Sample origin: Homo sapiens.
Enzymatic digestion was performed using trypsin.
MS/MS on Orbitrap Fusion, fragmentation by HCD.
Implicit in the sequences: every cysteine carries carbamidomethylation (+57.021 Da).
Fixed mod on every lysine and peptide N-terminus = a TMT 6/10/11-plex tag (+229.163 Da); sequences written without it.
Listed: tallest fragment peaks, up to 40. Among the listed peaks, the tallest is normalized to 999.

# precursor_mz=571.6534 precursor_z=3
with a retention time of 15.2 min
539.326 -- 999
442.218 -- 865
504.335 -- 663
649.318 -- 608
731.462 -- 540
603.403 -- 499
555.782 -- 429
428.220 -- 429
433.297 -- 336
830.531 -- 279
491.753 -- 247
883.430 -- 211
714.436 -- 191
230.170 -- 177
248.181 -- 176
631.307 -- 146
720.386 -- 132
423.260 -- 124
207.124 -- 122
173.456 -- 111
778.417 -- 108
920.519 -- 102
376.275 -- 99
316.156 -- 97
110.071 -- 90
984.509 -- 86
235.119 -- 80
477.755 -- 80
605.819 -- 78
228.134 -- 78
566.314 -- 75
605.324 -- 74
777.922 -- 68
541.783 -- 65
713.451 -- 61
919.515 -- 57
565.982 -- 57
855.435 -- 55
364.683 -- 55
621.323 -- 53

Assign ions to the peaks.
- 110.07: H immonium
- 207.12: internal-PH-CO
- 228.13: internal-VQ
- 230.17: cleaved tag
- 235.12: internal-PH
- 376.28: y(1)
- 433.30: y(2)
- 442.22: b(6) 2+
- 491.75: b(7) 2+
- 504.34: y(3)
- 555.78: b(8) 2+
- 565.98: p-NH3 3+
- 566.31: p-NH3 3+ 13C
- 603.40: y(4)
- 621.32: a(4)
- 631.31: b(4)-H2O
- 649.32: b(4)
- 714.44: y(5)-NH3
- 731.46: y(5)
- 830.53: y(6)
- 855.44: a(6)
- 883.43: b(6)

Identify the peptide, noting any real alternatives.
ACSTPHVQVAGK (99%)

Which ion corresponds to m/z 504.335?
You are looking at y(3) at m/z 504.335, which corresponds to the last 3 residues (AGK), charge 1+.

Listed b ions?
b4, b6, b7 and b8.